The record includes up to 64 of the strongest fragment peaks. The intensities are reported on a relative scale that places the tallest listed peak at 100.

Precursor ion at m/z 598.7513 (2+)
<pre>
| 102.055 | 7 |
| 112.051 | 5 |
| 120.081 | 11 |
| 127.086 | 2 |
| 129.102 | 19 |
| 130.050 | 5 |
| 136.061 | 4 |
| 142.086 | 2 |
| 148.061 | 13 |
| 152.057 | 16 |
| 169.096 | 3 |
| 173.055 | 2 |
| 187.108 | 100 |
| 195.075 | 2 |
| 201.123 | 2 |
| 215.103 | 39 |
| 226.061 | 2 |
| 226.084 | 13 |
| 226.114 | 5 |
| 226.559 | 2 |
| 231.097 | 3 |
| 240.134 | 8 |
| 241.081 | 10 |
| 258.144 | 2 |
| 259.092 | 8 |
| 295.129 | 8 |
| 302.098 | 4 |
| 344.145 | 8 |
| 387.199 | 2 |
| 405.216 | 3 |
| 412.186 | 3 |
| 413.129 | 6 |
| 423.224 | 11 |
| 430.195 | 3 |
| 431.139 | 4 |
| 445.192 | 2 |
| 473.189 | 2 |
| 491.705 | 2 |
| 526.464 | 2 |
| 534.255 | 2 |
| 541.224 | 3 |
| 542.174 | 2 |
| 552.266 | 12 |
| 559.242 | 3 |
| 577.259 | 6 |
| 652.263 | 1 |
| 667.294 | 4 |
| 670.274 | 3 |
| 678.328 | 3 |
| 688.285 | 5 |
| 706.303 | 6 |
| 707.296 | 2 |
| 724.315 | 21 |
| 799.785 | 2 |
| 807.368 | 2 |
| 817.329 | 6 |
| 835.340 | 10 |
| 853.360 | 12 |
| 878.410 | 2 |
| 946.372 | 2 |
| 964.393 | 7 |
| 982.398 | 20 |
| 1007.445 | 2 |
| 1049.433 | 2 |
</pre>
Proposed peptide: DVEEGDEKFE, 0.99
Molecular formula: C50H73N11O23; Theoretical neutral mass: 1195.4881 Da; Mass error: -0.0 ppm; Cleavages seen: 8 of 9; Species: Homo sapiens; Order not shown by the fragments: D1-V2
Labelled peaks: 102.06 imm(E); 120.08 imm(F); 130.05 y1-H2O; 148.06 y1; 173.06 internal GD; 187.11 a2; 215.10 b2; 231.10 internal EE-CO; 240.13 internal EK-H2O; 241.08 internal EE-H2O; 258.14 internal EK; 259.09 internal EE; 295.13 y2; 302.10 internal EGD; 344.15 b3; 405.22 y3-H2O; 423.22 y3; 430.20 internal GDEK; 431.14 internal EEGD; 445.19 a4; 473.19 b4; 491.71 y8 2+; 534.26 y4-H2O; 552.27 y4; 667.29 y5; 706.30 y6-H2O; 724.32 y6; 835.34 y7-H2O; 853.36 y7; 964.39 y8-H2O; 982.40 y8; 1049.43 b9

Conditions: Sample species: Homo sapiens. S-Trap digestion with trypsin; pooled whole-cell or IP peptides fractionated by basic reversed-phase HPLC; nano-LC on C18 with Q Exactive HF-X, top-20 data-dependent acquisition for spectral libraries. Recorded for this sample: strain: HEK293T; material: whole-cell lysate; extract: none (whole-cell digest); pool: Control-PEROXO and HA-PEROXO cells combined, high pH fractionated. For digestion, trypsin was used. The peptides were measured on Q Exactive HF-X.